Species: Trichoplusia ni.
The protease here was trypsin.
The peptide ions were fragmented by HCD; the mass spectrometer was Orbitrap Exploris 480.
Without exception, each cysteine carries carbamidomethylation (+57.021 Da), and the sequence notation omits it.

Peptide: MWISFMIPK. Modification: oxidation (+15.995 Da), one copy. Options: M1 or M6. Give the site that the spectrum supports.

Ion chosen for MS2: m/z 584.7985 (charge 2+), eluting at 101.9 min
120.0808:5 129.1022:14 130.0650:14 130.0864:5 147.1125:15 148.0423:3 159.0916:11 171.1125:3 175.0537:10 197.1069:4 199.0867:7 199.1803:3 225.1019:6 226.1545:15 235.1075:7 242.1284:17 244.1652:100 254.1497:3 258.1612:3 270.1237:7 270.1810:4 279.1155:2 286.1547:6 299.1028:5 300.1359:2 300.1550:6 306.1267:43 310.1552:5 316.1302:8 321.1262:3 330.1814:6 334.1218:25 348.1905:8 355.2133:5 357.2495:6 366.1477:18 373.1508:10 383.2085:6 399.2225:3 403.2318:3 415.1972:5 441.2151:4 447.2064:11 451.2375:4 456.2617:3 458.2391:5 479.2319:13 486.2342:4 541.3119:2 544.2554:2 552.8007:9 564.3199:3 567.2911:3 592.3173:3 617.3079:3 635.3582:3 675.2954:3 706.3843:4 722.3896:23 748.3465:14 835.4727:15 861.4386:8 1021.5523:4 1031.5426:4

Evidence: b2 at 334.1218, y6 at 722.3896 and y7 at 835.4727. Fits M1. Does not fit M6. Position of the modification: M1. Written out: M[Oxidation]WISFMIPK.

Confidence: 0.99
What each peak is: 120.0808 (immonium F) | 129.1022 (y1-H2O) | 130.0864 (y1-NH3) | 147.1125 (y1) | 159.0916 (immonium W) | 226.1545 (y2-H2O) | 235.1075 (internal-SF) | 244.1652 (y2) | 270.1237 (b2-CH4SO) | 279.1155 (internal-FM) | 306.1267 (a2) | 330.1814 (internal-ISF-H2O) | 334.1218 (b2) | 348.1905 (internal-ISF) | 357.2495 (y3) | 366.1477 (internal-SFM) | 383.2085 (b3-CH4SO) | 447.2064 (b3) | 479.2319 (internal-ISFM) | 552.8007 (parent-CH4SO++) | 617.3079 (b5-CH4SO) | 635.3582 (y5) | 722.3896 (y6) | 748.3465 (b6-CH4SO) | 835.4727 (y7) | 1021.5523 (y8)